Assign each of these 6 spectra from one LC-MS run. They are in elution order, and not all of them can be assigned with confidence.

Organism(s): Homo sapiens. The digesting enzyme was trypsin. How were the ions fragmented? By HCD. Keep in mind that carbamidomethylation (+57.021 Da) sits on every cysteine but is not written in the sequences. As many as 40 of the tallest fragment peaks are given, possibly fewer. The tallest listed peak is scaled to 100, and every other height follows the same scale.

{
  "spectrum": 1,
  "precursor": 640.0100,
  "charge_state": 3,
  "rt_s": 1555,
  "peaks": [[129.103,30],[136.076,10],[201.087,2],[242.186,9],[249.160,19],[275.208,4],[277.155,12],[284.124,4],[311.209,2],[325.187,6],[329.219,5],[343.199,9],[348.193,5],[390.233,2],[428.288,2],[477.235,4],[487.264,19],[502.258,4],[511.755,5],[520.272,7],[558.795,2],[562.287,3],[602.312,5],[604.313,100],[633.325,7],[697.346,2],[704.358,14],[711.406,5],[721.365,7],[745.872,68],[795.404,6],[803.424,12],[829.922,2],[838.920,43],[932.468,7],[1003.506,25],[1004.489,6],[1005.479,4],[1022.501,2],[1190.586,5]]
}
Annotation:
242.186 b2+
284.124 int(PAD)
311.209 b3-H2O+
329.219 b3+
428.288 b4+
487.264 y5+
511.755 y10-NH3++
520.272 y10++
602.312 y18+++
604.313 y12++
697.346 y14++
711.406 b7+
745.872 y15++
795.404 y16++
829.922 y17-H2O++
838.920 y17++
1022.501 y10-NH3+
1190.586 y12-NH3+
Candidate peptides: {"LKSVPADPAPPSRDGPASR": "90%"}

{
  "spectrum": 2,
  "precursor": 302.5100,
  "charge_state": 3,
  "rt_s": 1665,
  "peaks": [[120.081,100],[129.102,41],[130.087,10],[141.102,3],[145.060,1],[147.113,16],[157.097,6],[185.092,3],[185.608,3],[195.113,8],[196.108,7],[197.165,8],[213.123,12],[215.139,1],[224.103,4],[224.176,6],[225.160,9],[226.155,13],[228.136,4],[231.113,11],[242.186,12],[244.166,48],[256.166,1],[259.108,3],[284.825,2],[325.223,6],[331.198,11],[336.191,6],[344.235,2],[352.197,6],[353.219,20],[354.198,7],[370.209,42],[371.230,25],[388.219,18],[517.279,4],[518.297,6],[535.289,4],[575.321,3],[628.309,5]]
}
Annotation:
120.081 immonium F
129.102 y1-H2O+
130.087 y1-NH3+
145.060 int(GS)
147.113 y1+
157.097 y3-H2O++
185.092 int(SP)
185.608 y4-H2O++
224.176 b2-H2O+
225.160 b2-NH3+
226.155 y2-H2O+
242.186 b2+
244.166 y2+
331.198 y3+
353.219 b3-H2O+
370.209 y4-H2O+
371.230 b3+
388.219 y4+
517.279 y5-H2O+
518.297 b4+
535.289 y5+
575.321 b5+
Candidate peptides: {"KLEFGSPK": "90%"}

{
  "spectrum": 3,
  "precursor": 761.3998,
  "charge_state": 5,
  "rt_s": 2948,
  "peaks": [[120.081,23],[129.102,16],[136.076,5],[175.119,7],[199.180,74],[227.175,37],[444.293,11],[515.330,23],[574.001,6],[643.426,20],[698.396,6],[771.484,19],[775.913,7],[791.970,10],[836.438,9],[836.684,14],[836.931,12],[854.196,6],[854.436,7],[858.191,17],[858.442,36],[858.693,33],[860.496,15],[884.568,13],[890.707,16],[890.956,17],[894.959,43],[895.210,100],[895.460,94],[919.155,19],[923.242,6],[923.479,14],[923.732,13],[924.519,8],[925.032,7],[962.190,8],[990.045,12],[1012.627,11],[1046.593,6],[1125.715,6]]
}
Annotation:
120.081 immonium F
136.076 immonium Y
175.119 y1+
199.180 a2+
227.175 b2+
444.293 y4+
515.330 y5+
574.001 y15+++
643.426 y6+
771.484 y7+
791.970 y14++
860.496 y15++
884.568 y8+
919.155 y24+++
924.519 y16++
990.045 y17++
1012.627 y9+
1046.593 y18++
1125.715 y10+
Candidate peptides: {"LLFSNESEKPTTNSYLMQHQESIIQLQKAGLVR": "90%"}

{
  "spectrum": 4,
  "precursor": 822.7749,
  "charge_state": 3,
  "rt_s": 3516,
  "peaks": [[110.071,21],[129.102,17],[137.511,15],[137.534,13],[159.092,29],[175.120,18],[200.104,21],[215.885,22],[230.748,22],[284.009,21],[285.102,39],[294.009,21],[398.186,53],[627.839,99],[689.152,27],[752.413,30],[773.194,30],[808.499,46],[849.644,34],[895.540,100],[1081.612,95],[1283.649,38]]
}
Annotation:
110.071 immonium H
129.102 y1-H2O+
159.092 immonium W
200.104 int(QA)
285.102 b2+
398.186 b3+
627.839 b11++
808.499 y7+
895.540 y8+
1081.612 y9+
Candidate peptides: {"M(ox)HIFKPVSVQAMWSALQVLHK": "90%"}

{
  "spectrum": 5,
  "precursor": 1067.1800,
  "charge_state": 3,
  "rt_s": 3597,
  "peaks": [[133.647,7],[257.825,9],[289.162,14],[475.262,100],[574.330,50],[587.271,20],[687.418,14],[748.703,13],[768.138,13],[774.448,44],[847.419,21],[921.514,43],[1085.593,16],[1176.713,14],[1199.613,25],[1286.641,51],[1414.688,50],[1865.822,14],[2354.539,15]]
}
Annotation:
289.162 y2+
475.262 y4+
574.330 y5+
587.271 b5+
687.418 y6+
774.448 y7+
847.419 b7+
921.514 y8+
1199.613 y10+
1286.641 y11+
1414.688 y13+
Candidate peptides: {"DKDDILFYTLQEMTAGASDYFSLVSVNR via the M+1 peak": "60%", "DKDDILFYTLQ(deam)EMTAGASDYFSLVSVNR": "30%"}

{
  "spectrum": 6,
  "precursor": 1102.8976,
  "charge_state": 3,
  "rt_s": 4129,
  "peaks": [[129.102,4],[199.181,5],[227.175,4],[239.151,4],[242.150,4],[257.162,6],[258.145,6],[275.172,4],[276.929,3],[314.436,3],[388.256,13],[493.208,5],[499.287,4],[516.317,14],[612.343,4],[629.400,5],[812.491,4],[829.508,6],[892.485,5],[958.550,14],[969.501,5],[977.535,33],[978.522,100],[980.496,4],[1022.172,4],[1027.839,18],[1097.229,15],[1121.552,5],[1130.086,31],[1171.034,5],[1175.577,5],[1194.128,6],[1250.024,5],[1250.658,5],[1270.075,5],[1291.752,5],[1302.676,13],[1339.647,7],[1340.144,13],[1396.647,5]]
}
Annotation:
129.102 y1-H2O+
199.181 a2+
227.175 b2+
257.162 y2-H2O+
258.145 y2-NH3+
275.172 y2+
388.256 y3+
499.287 y4-NH3+
516.317 y4+
612.343 y10++
629.400 y5+
812.491 y7-NH3+
829.508 y7+
958.550 y8+
980.496 y16++
1097.229 p-NH3+++
1121.552 y19-NH3++
1130.086 y19++
1194.128 y20++
1339.647 b23++
1340.144 b23++ M+1
Candidate peptides: {"LLFSNESEKPTTNSYLMQHQESIIQLQK": "90%"}